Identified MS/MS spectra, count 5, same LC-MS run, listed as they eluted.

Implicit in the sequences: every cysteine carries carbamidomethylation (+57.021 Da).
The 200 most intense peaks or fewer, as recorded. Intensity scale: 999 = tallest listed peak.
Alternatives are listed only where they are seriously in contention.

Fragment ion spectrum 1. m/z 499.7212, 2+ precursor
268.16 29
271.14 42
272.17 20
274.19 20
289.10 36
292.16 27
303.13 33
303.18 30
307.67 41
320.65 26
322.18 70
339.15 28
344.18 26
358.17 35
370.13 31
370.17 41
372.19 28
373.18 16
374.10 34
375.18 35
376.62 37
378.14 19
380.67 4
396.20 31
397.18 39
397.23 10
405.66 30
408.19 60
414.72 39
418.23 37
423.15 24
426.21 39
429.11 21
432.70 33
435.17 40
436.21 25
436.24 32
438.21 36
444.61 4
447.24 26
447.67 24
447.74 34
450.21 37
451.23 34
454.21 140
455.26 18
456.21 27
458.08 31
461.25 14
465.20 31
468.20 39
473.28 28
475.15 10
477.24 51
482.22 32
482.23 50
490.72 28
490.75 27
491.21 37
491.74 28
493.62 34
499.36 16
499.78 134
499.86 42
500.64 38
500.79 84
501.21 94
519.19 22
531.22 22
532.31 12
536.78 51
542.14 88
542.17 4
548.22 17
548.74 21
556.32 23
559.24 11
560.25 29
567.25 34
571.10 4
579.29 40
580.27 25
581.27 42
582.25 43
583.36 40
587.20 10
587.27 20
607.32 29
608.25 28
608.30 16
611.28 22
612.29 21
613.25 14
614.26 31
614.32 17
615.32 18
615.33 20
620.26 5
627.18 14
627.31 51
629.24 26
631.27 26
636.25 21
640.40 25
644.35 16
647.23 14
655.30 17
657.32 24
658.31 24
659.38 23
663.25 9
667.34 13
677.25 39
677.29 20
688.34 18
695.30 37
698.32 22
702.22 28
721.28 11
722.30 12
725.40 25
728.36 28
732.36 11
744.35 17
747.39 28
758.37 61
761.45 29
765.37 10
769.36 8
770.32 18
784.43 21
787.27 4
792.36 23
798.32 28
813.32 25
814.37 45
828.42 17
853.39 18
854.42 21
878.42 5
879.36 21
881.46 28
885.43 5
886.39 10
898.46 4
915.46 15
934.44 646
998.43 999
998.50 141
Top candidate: M[Oxidation]REDEFR
Confidence: good
Modified residues: oxidation on M1 | Theoretical neutral mass: 997.4287 Da | Precursor error: -0.9 ppm | Protein match: Tryptophanase (Amuc_1995, B2UP35) | Location: 241-247
Peak annotations:
y2: 322.18
y3: 451.23
y5: 695.30
y6++: 426.21
b4: 548.22
b5: 677.25
y5-H2O: 677.29
y5-H2O++: 339.15
prec-H2O++: 490.72
prec-NH3++: 491.21
prec: 998.43

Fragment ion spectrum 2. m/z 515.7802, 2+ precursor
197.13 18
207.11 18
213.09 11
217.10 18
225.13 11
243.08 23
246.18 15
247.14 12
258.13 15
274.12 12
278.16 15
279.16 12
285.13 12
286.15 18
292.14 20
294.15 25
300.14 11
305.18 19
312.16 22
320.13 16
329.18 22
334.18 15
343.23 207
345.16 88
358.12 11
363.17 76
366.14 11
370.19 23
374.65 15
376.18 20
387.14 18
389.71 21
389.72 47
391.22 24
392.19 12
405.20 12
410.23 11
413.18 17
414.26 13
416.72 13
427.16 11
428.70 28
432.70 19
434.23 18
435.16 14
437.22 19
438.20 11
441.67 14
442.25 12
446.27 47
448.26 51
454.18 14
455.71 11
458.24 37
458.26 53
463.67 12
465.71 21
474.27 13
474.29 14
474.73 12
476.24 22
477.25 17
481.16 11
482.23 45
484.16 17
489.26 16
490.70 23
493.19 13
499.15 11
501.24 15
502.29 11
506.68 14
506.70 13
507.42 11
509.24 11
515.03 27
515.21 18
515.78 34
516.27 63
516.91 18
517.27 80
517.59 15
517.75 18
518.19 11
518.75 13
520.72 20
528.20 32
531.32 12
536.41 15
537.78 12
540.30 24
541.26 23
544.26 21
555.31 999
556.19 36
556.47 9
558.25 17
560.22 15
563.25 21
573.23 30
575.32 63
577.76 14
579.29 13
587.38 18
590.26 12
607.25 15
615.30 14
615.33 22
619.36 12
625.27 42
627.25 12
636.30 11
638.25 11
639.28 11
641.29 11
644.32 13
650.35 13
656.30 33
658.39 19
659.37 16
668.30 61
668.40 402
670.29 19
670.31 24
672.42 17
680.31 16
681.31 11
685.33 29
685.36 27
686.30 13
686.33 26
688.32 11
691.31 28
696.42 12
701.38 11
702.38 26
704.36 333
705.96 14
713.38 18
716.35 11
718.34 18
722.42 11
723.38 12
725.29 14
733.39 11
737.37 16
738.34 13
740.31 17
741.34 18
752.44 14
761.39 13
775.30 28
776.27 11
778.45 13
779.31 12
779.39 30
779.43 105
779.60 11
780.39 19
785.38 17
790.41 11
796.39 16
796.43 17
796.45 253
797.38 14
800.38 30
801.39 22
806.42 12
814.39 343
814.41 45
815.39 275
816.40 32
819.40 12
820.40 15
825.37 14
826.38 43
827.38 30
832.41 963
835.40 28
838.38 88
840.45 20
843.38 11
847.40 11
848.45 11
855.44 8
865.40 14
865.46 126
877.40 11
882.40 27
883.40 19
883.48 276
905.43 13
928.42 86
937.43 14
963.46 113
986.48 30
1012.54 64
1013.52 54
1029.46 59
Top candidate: FSQLPDPVK
Confidence: firm
Modified residues: none | Theoretical neutral mass: 1029.5495 Da | Precursor error: -3.5 ppm | Protein match: Uncharacterized protein (Amuc_1485, B2UL34) | Location: 101-109
Peak annotations:
y2: 246.18
y3: 343.23
y4: 458.26
y5: 555.31
y5++: 278.16
y6: 668.40
y7: 796.45
y8: 883.48
y8++: 442.25
b3: 363.17
b4: 476.24
b6: 688.32
b7: 785.38
y7-H2O: 778.45
y7-NH3: 779.43
y7-H2O++: 389.72
y8-H2O: 865.46
b2-H2O: 217.10
b3-H2O: 345.16
b4-H2O: 458.24
b6-H2O: 670.31
a2: 207.11
a4: 448.26
prec++: 515.78
int PV: 197.13
int PD: 213.09
int SQL: 329.18

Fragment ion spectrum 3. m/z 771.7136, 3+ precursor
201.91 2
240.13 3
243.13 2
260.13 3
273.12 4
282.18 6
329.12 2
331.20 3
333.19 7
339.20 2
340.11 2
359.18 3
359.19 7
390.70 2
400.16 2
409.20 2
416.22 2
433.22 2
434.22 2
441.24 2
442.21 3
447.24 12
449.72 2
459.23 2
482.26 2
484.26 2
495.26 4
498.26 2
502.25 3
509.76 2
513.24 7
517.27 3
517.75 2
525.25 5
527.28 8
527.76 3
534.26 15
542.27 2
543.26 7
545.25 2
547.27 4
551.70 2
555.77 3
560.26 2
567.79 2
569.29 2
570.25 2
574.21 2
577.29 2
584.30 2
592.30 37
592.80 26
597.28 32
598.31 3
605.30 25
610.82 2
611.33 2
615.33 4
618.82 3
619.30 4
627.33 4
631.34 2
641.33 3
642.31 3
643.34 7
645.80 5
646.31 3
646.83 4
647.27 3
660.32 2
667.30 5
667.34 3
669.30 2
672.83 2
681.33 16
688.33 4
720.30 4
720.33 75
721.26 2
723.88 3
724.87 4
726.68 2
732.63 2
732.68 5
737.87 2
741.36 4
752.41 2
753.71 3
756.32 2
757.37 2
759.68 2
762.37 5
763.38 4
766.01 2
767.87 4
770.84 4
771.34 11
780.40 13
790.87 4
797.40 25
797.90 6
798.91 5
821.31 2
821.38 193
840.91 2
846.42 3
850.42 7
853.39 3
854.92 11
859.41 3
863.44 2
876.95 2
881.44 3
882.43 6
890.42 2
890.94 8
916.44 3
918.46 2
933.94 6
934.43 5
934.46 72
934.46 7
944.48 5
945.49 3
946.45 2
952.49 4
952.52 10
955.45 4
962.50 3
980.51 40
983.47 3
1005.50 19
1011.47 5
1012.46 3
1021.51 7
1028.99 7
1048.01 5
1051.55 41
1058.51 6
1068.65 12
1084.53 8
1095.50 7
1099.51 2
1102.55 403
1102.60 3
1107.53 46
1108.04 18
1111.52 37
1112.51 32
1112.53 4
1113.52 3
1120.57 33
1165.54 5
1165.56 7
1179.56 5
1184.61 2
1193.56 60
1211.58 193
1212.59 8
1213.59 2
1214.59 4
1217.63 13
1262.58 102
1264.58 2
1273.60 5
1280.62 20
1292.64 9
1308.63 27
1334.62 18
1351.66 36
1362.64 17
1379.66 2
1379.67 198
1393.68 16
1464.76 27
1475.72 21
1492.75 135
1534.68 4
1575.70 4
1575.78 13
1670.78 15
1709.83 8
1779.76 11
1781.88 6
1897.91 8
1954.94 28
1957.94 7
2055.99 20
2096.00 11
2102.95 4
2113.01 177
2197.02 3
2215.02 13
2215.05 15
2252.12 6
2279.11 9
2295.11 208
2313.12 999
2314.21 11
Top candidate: VTGTGNIHSIACPALTDASNWK
Confidence: firm
Modified residues: only the fixed ones | Theoretical neutral mass: 2312.1219 Da | Precursor error: -1.3 ppm | Protein match: TPR repeat-containing protein (Amuc_1776, B2UMN8) | Location: 309-330
Peak annotations:
y2: 333.19
y3: 447.24
y4: 534.26
y5: 605.30
y6: 720.33
y7: 821.38
y8: 934.46
y9: 1005.50
y10: 1102.55
y11: 1262.58
y15: 1670.78
y17: 1897.91
y18: 1954.94
y19: 2055.99
y20: 2113.01
y21++: 1107.53
b4: 359.19
b5: 416.22
b7: 643.34
b8: 780.40
b8++: 390.70
b9++: 434.22
b10: 980.51
b11: 1051.55
b12: 1211.58
b13: 1308.63
b14: 1379.67
b15: 1492.75
b16++: 797.40
b17++: 854.92
y8-H2O: 916.44
y20-H2O++: 1048.01
y21-NH3: 2197.02
b10-H2O: 962.50
b11-H2O++: 517.27
b12-H2O: 1193.56
b12-H2O++: 597.28
b13-NH3++: 646.31
b14-NH3: 1362.64
b14-H2O++: 681.33
b15-NH3: 1475.72
b15-H2O++: 737.87
b16-H2O: 1575.78
a4: 331.20
a10: 952.52
a15: 1464.76
prec: 2313.12
int TGN: 273.12
int ACP: 329.12
int ACPA: 400.16
int IACP: 442.21
int PALTD: 498.26
int PALTDA: 569.29
b16++ iso1: 797.90
y21++ iso1: 1108.04
b12 iso1: 1212.59
b12 iso2: 1213.59

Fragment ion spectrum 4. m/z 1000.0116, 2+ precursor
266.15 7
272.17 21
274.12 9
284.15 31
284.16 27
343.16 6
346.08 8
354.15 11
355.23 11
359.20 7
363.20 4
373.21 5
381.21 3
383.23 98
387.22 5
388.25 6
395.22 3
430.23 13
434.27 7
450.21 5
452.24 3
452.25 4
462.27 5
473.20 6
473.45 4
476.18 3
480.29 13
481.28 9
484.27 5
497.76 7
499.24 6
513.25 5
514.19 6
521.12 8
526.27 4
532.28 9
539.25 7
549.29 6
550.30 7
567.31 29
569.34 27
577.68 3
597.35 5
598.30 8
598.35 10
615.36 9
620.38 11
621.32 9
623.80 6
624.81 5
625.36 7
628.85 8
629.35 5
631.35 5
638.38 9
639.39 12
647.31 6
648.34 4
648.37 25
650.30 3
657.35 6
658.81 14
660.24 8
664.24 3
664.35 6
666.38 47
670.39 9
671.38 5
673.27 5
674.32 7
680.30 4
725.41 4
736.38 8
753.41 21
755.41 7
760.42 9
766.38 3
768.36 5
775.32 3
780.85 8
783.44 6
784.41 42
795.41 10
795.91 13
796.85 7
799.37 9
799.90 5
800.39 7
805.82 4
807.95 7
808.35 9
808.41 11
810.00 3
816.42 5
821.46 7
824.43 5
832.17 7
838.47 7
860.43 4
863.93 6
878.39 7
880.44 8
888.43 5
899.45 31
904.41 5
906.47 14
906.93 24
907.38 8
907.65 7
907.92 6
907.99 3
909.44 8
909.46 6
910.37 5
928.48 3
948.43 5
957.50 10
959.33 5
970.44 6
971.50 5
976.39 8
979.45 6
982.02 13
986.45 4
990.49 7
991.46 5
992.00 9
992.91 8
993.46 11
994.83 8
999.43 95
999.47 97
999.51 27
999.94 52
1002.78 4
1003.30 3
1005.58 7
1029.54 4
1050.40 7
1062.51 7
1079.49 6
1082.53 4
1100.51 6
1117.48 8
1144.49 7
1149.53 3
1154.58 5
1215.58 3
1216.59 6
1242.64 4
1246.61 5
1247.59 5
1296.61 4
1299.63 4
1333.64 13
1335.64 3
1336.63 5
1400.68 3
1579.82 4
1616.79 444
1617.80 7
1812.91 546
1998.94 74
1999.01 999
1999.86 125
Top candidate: SVPVPSVSPSYNDTPLSPR
Confidence: firm
Modified residues: none | Theoretical neutral mass: 1998.0058 Da | Precursor error: +1.4 ppm | Protein match: Polysaccharide deacetylase family protein (CXU22_08435, A0A2N8HCZ0) | Location: 59-77
Peak annotations:
y2: 272.17
y3: 359.20
y5: 569.34
y6: 670.39
y8: 899.45
y9: 1062.51
y10: 1149.53
y11: 1246.61
y11++: 623.80
y12: 1333.64
y15: 1616.79
y17: 1812.91
b3: 284.16
b4: 383.23
b5: 480.29
b6: 567.31
b7: 666.38
b8: 753.41
y12-NH3++: 658.81
y15-H2O++: 799.90
y15-NH3++: 800.39
b3-H2O: 266.15
b5-H2O: 462.27
b7-H2O: 648.37
b11-H2O: 1082.53
a4: 355.23
a8: 725.41
prec: 1999.01
int PVPS: 381.21
y15 iso1: 1617.80

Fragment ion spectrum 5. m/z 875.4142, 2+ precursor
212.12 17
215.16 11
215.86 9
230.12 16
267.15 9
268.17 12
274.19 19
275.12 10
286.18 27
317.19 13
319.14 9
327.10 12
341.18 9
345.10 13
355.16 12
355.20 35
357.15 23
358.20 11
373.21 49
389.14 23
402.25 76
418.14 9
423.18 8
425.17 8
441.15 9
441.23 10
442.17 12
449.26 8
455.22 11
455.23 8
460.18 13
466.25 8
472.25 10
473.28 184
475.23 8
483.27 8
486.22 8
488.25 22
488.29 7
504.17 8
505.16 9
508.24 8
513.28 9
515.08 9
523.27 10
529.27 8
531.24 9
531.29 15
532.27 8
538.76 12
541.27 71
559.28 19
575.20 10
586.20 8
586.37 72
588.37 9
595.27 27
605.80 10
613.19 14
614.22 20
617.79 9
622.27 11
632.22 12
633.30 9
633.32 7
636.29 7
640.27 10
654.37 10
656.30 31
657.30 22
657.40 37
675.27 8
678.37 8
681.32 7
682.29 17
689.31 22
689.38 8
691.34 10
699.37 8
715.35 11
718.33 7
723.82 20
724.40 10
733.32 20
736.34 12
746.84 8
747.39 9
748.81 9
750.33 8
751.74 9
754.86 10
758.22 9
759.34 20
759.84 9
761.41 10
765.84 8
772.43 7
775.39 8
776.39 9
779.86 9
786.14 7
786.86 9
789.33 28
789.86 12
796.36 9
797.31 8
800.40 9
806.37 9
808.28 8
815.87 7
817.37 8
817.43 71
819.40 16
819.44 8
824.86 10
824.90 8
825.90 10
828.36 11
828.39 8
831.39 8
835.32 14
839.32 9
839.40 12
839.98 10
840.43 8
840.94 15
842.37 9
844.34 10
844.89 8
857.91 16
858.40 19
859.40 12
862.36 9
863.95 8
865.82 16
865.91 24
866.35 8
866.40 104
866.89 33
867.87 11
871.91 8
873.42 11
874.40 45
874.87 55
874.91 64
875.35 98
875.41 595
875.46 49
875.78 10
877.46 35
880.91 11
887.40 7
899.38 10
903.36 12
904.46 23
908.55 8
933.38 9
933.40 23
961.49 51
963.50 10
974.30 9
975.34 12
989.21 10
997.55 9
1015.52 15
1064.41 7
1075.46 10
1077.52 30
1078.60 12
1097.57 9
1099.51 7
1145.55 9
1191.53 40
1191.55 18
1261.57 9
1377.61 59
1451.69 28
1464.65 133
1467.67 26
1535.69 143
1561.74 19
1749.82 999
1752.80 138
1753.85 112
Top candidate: TLASWDDGSCALAQVR
Confidence: firm
Modified residues: only the fixed ones | Theoretical neutral mass: 1748.8152 Da | Precursor error: -0.8 ppm | Protein match: Conserved hypothetical membrane protein (Amuc_0135, B2ULT5) | Location: 476-491
Peak annotations:
y2: 274.19
y3: 402.25
y4: 473.28
y5: 586.37
y6: 657.40
y7: 817.43
y8: 904.46
y9: 961.49
y10++: 538.76
y11: 1191.55
y12: 1377.61
y12++: 689.31
y13: 1464.65
y14: 1535.69
y15++: 824.90
b3: 286.18
b4: 373.21
b5: 559.28
b7: 789.33
b9: 933.40
y7-NH3: 800.40
y9-H2O++: 472.25
y13-H2O++: 723.82
y14-H2O++: 759.34
y15-H2O++: 815.87
b3-H2O: 268.17
b4-H2O: 355.20
b5-H2O: 541.27
b6-H2O: 656.30
b8-H2O: 828.36
a5: 531.29
prec-H2O++: 866.40
prec-NH3++: 866.89
prec++: 875.41
prec: 1749.82
int SWD: 389.14
int SWDD: 504.17
b6-H2O iso1: 657.30
y14-H2O++ iso1: 759.84

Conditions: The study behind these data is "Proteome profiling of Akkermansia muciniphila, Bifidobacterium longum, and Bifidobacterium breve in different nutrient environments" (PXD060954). Species sampled: Akkermansia muciniphila ATCC BAA-835. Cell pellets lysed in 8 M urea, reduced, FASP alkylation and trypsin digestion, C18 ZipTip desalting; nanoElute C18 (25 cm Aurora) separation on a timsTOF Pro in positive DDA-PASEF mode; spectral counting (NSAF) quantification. Sample details: strain: ATCC BAA-835; treatment: monoculture; medium: BHI base medium; material: cell pellet; time: 24 h. Proteolysis: trypsin. The instrument in this experiment was timsTOF Pro.